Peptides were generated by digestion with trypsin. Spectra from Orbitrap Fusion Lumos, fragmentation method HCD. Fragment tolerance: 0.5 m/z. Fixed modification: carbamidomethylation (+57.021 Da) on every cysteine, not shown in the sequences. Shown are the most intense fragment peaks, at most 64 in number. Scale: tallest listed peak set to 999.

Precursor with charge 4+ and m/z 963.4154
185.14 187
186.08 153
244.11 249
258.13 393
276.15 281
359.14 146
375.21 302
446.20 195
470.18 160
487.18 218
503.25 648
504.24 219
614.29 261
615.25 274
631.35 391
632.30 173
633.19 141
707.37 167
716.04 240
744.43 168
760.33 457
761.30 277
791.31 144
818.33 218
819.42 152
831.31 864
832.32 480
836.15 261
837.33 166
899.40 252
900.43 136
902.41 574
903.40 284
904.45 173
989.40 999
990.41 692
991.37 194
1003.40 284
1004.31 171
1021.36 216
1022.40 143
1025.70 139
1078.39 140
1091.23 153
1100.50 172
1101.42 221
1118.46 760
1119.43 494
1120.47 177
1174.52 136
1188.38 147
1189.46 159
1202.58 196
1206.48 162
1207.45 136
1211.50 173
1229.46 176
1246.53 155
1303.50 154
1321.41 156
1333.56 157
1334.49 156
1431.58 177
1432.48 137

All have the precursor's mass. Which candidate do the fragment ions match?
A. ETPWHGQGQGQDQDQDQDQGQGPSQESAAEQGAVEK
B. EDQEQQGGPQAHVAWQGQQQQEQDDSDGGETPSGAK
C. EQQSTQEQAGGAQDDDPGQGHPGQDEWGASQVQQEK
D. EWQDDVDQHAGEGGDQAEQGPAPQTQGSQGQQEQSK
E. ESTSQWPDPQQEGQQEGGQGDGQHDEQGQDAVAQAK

A, that is, ETPWHGQGQGQDQDQDQDQGQGPSQESAAEQGAVEK.

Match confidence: 99%
Peak annotations: 276.15 is y2, 375.21 is y3, 446.20 is y4, 503.25 is y5, 504.24 is y5 13C, 614.29 is y6-NH3, 631.35 is y6, 632.30 is y6 13C, 716.04 is y14 2+, 744.43 is y15 2+, 760.33 is y7, 761.30 is y7 13C, 818.33 is b7-H2O, 831.31 is y8, 832.32 is y8 13C, 902.41 is y9, 903.40 is y9 13C, 989.40 is y10, 990.41 is y10 13C, 1003.40 is b9-H2O, 1004.31 is b9-H2O 13C, 1021.36 is b9, 1078.39 is b10, 1100.50 is y11-H2O, 1101.42 is y11-NH3, 1118.46 is y11, 1119.43 is y11 13C, 1188.38 is b11-H2O, 1189.46 is b11-NH3, 1206.48 is b11, 1207.45 is b11 13C, 1246.53 is y12, 1303.50 is b12-H2O or b24 2+, 1321.41 is b12, 1333.56 is y13, 1334.49 is y13 13C, 1431.58 is b26 2+ or b13-H2O